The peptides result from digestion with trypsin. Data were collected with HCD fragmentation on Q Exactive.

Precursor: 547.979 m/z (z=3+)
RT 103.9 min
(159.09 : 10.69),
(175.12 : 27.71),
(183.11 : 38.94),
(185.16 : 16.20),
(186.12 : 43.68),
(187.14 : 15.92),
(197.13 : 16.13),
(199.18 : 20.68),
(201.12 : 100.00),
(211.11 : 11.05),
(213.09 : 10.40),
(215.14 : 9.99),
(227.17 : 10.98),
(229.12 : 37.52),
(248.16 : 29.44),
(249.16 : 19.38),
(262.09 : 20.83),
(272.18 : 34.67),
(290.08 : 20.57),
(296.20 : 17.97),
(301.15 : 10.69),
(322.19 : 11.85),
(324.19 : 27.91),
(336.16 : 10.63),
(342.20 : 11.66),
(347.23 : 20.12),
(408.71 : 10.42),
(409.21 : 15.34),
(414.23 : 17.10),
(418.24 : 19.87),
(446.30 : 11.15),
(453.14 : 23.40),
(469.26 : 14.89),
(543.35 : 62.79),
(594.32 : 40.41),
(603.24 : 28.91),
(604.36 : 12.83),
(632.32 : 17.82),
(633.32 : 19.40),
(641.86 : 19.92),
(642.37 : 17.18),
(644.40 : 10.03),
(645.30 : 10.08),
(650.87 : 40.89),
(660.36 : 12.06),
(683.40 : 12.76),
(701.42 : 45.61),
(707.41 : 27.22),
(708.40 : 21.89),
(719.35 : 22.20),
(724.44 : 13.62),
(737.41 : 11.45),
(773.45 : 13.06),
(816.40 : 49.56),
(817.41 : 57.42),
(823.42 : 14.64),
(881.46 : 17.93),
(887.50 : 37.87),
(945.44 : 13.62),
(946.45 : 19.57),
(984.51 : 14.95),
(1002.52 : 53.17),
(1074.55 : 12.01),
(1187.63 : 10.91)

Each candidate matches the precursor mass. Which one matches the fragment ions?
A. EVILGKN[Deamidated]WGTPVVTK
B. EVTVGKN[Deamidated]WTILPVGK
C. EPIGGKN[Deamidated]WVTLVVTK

The answer is EVILGKN[Deamidated]WGTPVVTK, option A. Count of matched b and y ions: 15 for A, 2 for B and 3 for C.

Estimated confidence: very high
Explained peaks:
201.12  a2
543.35  y5
1002.52  y9
701.42  y7
186.12  int(GK)
650.87  y12(2+)
594.32  y11(2+)
887.50  y8
229.12  b2
272.18  y5(2+)
248.16  y2
324.19  b3-H2O
707.41  y13(2+)
199.18  int(IL-CO)
347.23  y3
641.86  y12-H2O(2+)
296.20  int(PVV)
414.23  int(LGKN[Deamidated])
197.13  int(PV)
984.51  y9-H2O
683.40  y7-H2O
342.20  b3
737.41  b7-H2O
446.30  y4
211.11  b2-H2O
227.17  int(IL)
1187.63  y11
159.09  Imm-W
301.15  int(GKN[Deamidated])
644.40  y6
215.14  y4-NH3(2+)